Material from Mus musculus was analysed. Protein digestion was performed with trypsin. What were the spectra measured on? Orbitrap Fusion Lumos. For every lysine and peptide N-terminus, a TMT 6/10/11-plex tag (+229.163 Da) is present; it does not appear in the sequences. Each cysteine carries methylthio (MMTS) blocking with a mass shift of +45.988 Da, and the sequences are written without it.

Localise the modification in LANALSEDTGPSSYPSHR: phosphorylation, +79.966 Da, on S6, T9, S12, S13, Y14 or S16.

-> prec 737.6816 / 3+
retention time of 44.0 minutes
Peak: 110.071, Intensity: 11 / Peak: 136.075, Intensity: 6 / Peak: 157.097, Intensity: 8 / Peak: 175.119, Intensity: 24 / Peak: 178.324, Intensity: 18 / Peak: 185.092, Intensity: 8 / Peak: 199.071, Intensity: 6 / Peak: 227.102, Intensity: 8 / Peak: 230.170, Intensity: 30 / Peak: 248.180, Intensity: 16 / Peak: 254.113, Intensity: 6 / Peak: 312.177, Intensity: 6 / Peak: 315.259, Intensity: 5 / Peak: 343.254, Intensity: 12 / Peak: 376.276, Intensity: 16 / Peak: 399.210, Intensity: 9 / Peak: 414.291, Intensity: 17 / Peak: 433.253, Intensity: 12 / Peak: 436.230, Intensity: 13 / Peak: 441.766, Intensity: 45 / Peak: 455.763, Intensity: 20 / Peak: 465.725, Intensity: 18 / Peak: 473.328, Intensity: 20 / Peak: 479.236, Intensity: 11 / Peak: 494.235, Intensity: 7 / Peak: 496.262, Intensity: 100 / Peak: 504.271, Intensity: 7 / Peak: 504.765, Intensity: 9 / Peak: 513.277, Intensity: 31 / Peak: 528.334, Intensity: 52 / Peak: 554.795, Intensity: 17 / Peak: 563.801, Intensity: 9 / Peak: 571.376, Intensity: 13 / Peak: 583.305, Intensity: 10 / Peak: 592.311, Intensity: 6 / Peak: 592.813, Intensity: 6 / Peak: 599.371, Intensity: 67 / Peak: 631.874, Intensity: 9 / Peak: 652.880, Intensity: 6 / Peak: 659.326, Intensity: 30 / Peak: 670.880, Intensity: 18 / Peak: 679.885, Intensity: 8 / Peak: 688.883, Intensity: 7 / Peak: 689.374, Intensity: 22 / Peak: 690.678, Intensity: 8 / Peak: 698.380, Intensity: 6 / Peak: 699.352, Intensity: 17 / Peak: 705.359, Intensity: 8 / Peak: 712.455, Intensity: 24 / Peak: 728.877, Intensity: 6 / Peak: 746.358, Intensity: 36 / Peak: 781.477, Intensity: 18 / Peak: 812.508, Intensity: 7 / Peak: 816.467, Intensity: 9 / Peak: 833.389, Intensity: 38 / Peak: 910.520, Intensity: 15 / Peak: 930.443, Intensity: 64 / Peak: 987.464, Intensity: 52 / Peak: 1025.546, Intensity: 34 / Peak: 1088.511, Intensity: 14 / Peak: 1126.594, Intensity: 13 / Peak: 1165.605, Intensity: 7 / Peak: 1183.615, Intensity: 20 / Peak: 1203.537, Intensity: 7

ion(s): y10 at 1088.511 and y11 at 1203.537 | fits: S6 | does not fit: T9. y7 at 833.389, y8 at 930.443 and y9 at 987.464 can be matched with the modification on S6, but not with it on S12. S6, not S13, is consistent with y7 at 833.389, y8 at 930.443 and y9 at 987.464. The modified residue is S6: LANALS(+79.97)EDTGPSSYPSHR.

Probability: 0.99
Annotation: 110.071 = immonium H, 136.075 = immonium Y, 157.097 = PS-CO internal, 175.119 = y1, 185.092 = PS internal, 230.170 = whole tag, 312.177 = y2, 315.259 = a1, 343.254 = b1, 399.210 = y3, 414.291 = b2, 465.725 = y8²⁺, 479.236 = y4-NH3, 494.235 = y9²⁺, 496.262 = y4, 528.334 = b3, 571.376 = a4, 599.371 = b4, 659.326 = y5, 712.455 = b5, 746.358 = y6, 781.477 = b6-H3PO4, 833.389 = y7, 910.520 = b7-H3PO4, 930.443 = y8, 987.464 = y9, 1025.546 = b8-H3PO4, 1088.511 = y10, 1126.594 = b9-H3PO4, 1183.615 = b10-H3PO4, 1203.537 = y11